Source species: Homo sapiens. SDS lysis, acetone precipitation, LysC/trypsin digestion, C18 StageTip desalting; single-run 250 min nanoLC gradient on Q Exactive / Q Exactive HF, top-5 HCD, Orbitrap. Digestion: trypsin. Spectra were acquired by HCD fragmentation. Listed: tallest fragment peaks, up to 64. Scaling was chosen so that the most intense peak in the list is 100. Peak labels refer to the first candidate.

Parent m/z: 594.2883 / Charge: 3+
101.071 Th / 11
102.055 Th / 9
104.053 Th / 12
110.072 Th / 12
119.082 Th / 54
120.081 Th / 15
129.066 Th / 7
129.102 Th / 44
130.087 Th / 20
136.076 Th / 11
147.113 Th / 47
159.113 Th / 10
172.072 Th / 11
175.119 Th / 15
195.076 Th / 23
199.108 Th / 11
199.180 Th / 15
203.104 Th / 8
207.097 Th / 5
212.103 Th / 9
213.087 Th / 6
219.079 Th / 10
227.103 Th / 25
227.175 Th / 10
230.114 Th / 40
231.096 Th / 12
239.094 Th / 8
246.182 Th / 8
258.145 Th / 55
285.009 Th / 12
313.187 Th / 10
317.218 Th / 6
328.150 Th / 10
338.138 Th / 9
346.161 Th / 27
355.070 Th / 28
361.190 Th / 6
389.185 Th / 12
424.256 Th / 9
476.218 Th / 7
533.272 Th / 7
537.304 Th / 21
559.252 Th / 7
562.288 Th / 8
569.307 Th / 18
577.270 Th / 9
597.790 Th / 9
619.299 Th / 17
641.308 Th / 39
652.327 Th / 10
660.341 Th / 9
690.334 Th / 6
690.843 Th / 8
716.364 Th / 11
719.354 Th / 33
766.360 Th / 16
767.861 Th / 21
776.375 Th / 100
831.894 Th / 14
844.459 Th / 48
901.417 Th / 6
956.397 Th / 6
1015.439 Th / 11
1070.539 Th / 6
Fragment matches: 147.113 (y1 +K) | 246.182 (y2 +V) | 537.304 (y5 +GFS) | 652.327 (y6 +N[+0.9840]) | 533.272 (y9^2 +REQ) | 597.790 (y10^2 +E) | 641.308 (y11^2 +S) | 690.843 (y12^2 +V) | 719.354 (y13^2 +G) | 776.375 (y14^2 +N) | 230.114 (b2 +TQ) | 129.102 (y1-H2O) | 130.087 (y1-NH3) | 767.861 (y14-NH3^2) | 831.894 (y15-NH3^2) | 212.103 (b2-H2O) | 213.087 (b2-NH3) | 101.071 (imm(Q)) | 102.055 (imm(E)) | 120.081 (imm(F))
Assignment: TQNGVSEREQN[+0.9840]GFSVK
ID confidence: high
Other possibilities: none found
Mods: deamidation on N11 | Bonds covered: 10 of 15 | Observed mass: 1779.843 Da | Stretches of unproven order: T1-Q2, R8-Q10, G12-S14